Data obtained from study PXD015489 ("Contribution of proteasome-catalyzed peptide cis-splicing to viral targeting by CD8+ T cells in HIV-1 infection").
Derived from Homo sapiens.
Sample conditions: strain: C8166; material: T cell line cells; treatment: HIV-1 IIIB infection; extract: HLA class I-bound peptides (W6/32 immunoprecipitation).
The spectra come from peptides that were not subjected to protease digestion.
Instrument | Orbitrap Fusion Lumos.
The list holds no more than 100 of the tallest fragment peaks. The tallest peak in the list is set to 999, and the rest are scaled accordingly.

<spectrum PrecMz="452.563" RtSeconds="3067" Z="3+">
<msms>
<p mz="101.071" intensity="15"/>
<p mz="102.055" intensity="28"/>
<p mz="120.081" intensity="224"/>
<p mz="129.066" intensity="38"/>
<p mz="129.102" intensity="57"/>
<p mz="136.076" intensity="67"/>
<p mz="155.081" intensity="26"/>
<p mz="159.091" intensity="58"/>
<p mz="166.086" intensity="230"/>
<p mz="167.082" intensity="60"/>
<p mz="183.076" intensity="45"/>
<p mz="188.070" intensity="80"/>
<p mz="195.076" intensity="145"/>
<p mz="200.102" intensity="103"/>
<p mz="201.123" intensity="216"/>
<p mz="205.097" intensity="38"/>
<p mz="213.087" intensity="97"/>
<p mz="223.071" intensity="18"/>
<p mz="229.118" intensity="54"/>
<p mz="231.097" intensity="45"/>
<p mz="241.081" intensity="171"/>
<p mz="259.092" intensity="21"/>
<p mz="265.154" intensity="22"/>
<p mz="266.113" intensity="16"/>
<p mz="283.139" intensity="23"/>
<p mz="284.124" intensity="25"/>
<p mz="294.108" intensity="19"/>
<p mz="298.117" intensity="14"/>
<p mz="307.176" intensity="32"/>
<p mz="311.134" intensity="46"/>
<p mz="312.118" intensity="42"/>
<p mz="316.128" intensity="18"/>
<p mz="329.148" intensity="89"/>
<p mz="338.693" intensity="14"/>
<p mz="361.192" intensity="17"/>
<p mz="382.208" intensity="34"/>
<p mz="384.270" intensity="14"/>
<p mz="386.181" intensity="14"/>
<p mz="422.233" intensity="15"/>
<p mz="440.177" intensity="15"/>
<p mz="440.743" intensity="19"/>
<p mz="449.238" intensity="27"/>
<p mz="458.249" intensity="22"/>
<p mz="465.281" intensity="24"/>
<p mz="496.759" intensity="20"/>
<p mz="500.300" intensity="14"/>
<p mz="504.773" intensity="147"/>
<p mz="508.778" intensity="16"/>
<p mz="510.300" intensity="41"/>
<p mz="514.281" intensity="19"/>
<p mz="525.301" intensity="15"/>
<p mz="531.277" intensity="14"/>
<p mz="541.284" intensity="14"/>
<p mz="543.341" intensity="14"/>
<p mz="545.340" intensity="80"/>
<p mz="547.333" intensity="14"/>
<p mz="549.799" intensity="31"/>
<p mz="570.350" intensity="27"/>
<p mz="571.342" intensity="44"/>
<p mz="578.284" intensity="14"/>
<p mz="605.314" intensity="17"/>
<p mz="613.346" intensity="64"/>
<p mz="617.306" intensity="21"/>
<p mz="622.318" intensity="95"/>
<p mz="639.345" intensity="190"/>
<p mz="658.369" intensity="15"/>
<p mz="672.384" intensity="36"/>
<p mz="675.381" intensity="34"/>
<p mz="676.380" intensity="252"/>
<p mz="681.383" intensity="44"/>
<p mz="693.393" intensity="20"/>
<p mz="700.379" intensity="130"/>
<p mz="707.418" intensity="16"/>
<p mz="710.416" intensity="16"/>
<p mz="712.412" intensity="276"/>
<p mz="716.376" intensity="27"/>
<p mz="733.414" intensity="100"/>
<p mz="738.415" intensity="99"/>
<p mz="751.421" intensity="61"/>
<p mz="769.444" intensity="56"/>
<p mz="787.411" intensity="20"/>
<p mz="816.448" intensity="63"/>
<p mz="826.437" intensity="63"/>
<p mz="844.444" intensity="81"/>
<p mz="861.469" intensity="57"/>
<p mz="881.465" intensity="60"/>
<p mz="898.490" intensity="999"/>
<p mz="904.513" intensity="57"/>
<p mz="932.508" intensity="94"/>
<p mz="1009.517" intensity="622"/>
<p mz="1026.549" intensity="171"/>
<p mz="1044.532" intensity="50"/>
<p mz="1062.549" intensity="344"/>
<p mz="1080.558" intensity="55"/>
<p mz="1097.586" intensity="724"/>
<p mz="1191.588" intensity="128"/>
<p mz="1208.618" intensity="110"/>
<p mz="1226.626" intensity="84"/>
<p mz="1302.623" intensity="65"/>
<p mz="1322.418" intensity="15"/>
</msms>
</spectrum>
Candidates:
  EEAQWVRKYF (prob. 99%)
Mods: none
Monoisotopic mass: 1354.6670 Da
Explained intensity: 52%
Bonds covered: 8 of 9
Protein's organism: Homo sapiens
Neutral mass: 1354.667 Da
Stretches of unproven order: R7-K8
Peaks accounted for: 166.086: y1 | 329.148: y2 | 613.346: y4 | 307.176: y4++ | 712.412: y5 | 898.490: y6 | 1026.549: y7 | 1097.586: y8 | 1226.626: y9 | 259.092: b2 | 881.465: y6-NH3 | 1080.558: y8-NH3 | 1208.618: y9-H2O | 241.081: b2-H2O | 312.118: b3-H2O | 440.177: b4-H2O | 1009.517: b8-H2O | 102.055: a1 | 231.097: a2 | 200.102: internal AQ | 384.270: internal VRK | 386.181: internal AQW | 547.333: internal VRKY | 570.350: internal WVRK | 101.071: imm. Q | 120.081: imm. F | 136.076: imm. Y | 159.091: imm. W